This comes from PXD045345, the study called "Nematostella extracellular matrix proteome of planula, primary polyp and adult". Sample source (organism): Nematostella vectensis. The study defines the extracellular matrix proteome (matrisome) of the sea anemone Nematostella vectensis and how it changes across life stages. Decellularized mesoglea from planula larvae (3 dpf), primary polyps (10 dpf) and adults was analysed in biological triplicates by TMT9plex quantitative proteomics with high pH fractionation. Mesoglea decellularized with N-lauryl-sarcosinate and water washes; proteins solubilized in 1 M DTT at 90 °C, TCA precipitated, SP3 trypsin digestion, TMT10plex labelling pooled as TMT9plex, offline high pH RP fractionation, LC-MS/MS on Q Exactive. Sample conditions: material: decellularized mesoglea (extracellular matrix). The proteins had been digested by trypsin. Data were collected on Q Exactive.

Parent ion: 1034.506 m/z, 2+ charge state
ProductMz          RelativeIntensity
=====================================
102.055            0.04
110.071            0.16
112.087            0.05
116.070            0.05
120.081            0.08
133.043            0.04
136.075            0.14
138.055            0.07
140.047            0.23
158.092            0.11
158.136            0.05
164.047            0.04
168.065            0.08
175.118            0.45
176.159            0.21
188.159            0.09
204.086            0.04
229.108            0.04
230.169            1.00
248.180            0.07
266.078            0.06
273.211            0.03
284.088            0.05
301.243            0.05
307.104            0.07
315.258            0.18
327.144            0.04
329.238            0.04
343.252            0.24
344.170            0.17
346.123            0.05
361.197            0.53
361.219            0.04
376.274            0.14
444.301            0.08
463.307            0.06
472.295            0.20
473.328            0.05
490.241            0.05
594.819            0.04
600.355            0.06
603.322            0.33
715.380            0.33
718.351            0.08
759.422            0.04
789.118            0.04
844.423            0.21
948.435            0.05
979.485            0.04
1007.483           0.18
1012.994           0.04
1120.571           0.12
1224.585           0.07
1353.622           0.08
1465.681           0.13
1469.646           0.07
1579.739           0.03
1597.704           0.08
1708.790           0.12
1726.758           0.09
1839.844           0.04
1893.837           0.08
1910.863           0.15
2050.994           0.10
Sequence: (+229.16)-LEQDEYITEDIEWR (confident, 99%)
Elemental formula: C89[13C]4H139N20[15N]O32
Bonds covered: 12 of 13
Taxon: Nematostella vectensis
Measured neutral mass: 2066.997 Da
Annotated peaks: {"102.055": "Imm-E", "112.087": "Imm-R-NH3", "136.075": "Imm-Y", "158.092": "y1-NH3", "175.118": "y1", "230.169": "tag ion", "315.258": "a1", "343.252": "b1", "344.170": "y2-NH3", "346.123": "internal TED", "361.197": "y2", "444.301": "a2", "472.295": "b2", "490.241": "y3", "600.355": "b3", "603.322": "y4", "715.380": "b4", "718.351": "y5", "844.423": "b5", "948.435": "y7", "979.485": "a6", "1007.483": "b6", "1120.571": "b7", "1224.585": "y9", "1353.622": "y10", "1465.681": "b10"}